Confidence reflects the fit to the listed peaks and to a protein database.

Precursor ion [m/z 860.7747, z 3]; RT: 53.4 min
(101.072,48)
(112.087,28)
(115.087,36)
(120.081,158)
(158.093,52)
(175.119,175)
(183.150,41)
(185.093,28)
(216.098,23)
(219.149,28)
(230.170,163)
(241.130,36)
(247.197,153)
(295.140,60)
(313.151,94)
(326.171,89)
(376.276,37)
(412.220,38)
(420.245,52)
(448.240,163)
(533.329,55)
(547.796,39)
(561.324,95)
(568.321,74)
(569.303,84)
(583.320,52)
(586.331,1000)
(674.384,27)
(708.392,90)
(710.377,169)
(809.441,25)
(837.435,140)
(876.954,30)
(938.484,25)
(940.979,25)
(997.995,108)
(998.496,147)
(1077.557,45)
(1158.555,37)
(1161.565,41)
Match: [TMT6plex]-W[Dioxidation]LFETRPLDAFNQDPSQVR
Confidence: 90%
Other candidates: -
PTMs: a TMT 6/10/11-plex tag on the N-terminus and dioxidation on W1
Mass error: +2.0 ppm
Matched intensity: 87%
Bonds covered: 9 of 18
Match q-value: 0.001
Protein's organism: Mus musculus
Measured neutral mass: 2579.302 Da
Residues whose order the peaks leave open: P7-D9, A10-D14, P15-V18
Peak assignments:
(101.072,48) (imm. Q)
(112.087,28) (imm. R-NH3)
(115.087,36) (n/a)
(120.081,158) (imm. F)
(158.093,52) (y1-NH3)
(175.119,175) (y1)
(183.150,41) (n/a)
(185.093,28) (PS internal)
(216.098,23) (SQ internal)
(219.149,28) (n/a)
(230.170,163) (whole tag)
(241.130,36) (n/a)
(247.197,153) (n/a)
(295.140,60) (PSQ-H2O internal)
(313.151,94) (PSQ internal)
(326.171,89) (PLD internal)
(376.276,37) (n/a)
(412.220,38) (PSQV internal)
(420.245,52) (a1)
(448.240,163) (b1)
(533.329,55) (a2)
(547.796,39) (b6++)
(561.324,95) (b2)
(568.321,74) (y5-H2O)
(569.303,84) (y5-NH3)
(583.320,52) (n/a)
(586.331,1000) (y5)
(674.384,27) (n/a)
(708.392,90) (b3)
(710.377,169) (b9++)
(809.441,25) (a4)
(837.435,140) (b4)
(876.954,30) (n/a)
(938.484,25) (b5)
(940.979,25) (n/a)
(997.995,108) (b14++)
(998.496,147) (b14++ isotope)
(1077.557,45) (b6-NH3)
(1158.555,37) (n/a)
(1161.565,41) (y10)

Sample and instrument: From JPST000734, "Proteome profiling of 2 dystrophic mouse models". The sample was taken from Mus musculus. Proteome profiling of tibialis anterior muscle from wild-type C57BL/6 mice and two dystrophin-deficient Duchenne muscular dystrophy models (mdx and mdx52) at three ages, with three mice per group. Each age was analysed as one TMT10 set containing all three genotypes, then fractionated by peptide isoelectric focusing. Sample details: strain: C57BL/6 background; material: tibialis anterior muscle; health: mixed: healthy and Duchenne muscular dystrophy models; multiplexed genotypes: wild type, mdx, mdx52 (3 mice each); fraction: IEF fraction 40. For digestion, trypsin was used. Data were collected with HCD fragmentation on Q Exactive.